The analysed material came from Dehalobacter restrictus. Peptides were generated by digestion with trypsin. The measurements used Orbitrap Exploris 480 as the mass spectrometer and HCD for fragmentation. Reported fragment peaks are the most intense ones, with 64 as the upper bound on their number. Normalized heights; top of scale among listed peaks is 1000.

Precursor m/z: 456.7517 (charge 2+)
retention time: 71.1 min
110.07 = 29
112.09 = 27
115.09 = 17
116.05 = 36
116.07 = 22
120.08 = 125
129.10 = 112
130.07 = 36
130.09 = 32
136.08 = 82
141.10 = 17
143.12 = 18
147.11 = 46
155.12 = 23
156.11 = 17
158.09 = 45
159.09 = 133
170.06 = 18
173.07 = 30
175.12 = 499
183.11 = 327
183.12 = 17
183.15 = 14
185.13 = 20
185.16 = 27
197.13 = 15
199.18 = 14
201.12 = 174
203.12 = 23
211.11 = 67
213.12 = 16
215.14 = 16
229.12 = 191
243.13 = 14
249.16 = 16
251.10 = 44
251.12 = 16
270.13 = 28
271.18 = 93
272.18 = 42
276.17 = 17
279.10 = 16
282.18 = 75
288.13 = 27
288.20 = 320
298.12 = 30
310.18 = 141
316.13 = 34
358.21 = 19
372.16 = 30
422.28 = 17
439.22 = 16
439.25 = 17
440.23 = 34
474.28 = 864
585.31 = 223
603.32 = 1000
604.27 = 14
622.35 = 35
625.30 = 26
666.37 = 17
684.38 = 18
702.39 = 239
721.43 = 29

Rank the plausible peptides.
[-17.0265]-QVVEWLR (98%)

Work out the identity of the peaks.
  175.12 y1
  288.20 y2
  474.28 y3
  603.32 y4
  702.39 y5
  211.11 b2
  310.18 b3
  439.22 b4
  625.30 b5
  158.09 y1-NH3
  271.18 y2-NH3
  585.31 y4-H2O
  684.38 y5-H2O
  183.11 a2
  282.18 a3
  201.12 int VE-CO
  229.12 int VE
  288.13 int EW-CO
  298.12 int EW-H2O
  316.13 int EW
  112.09 Imm-R-NH3
  159.09 Imm-W

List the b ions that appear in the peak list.
b2, b3, b4 and b5.